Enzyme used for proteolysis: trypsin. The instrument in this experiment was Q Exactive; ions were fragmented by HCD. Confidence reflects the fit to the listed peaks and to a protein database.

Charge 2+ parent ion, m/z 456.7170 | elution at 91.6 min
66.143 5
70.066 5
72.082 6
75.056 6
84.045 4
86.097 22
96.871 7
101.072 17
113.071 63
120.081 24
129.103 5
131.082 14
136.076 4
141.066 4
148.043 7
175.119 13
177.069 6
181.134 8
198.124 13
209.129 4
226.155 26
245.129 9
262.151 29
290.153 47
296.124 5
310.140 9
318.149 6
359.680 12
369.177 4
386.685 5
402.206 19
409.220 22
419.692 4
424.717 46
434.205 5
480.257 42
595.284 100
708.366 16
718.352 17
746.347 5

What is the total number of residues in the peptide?
7 amino acid residues.

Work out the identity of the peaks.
{"y1": 175.119, "y2": 262.151, "y3": 409.220, "y4": 480.257, "y5": 595.284, "y6": 708.366, "b2": 318.149, "b3-CH4SO": 369.177, "a1": 177.069, "a2": 290.153, "precursor-CH4SO++": 424.717, "Imm-L/I": 86.097, "Imm-F": 120.081}

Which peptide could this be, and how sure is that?
[Carbamidomethyl]-M[Oxidation]LDAFSR - 0.90

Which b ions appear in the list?
b2.

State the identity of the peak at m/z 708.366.
m/z 708.366, ion y6, the last 6 residues (LDAFSR), charge 1+.

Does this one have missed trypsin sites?
None.